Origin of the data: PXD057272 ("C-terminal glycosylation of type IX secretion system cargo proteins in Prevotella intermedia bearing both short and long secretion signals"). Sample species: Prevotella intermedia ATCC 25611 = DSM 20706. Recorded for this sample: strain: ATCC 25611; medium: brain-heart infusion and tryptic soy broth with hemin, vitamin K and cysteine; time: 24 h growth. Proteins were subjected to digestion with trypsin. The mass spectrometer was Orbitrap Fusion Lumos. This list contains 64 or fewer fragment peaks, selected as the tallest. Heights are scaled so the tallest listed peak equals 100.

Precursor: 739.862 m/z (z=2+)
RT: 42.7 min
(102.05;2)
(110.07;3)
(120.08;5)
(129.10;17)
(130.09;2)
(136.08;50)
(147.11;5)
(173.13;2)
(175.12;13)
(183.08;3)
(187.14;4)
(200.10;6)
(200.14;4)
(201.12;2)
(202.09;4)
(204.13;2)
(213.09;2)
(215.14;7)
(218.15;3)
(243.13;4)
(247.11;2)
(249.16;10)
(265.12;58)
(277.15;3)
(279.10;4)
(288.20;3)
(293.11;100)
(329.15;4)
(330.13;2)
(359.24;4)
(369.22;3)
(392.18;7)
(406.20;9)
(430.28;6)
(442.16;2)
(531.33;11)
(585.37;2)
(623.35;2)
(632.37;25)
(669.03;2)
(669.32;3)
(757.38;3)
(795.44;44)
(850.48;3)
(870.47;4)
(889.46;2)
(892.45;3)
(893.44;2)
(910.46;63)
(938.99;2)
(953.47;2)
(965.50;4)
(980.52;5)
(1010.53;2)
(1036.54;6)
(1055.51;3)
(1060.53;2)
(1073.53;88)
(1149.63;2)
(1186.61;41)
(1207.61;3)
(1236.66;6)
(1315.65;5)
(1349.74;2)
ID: YEIYDYTTAALR
Match confidence: 99%
Modifications: none
Calculated monoisotopic mass: 1477.7089 Da
Measured neutral mass: 1477.709 Da
Assignments: imm(E) (102.05); imm(Y) (136.08); y1+ (175.12); internal-EI-CO (215.14); internal-EI (243.13); internal-IY-CO (249.16); a2+ (265.12); internal-IY (277.15); internal-YD (279.10); y2+ (288.20); b2+ (293.11); y3+ (359.24); internal-IYD (392.18); b3+ (406.20); y4+ (430.28); internal-YDY (442.16); y5+ (531.33); y6+ (632.37); y7+ (795.44); y8-H2O+ (892.45); y8-NH3+ (893.44); y8+ (910.46); y9-H2O+ (1055.51); y9+ (1073.53); y10+ (1186.61); y11+ (1315.65)
Probable second peptide in the scan: AKVESAGNLLSIADNLSNFKK [z=3] - y1+ (147.11); b2+ (200.14); y5+ (623.35); b8+ (757.38); y7+ (850.48); b9+ (870.47); y8+ (965.50); y9+ (1036.54); y10+ (1149.63); y11+ (1236.66); y12+ (1349.74)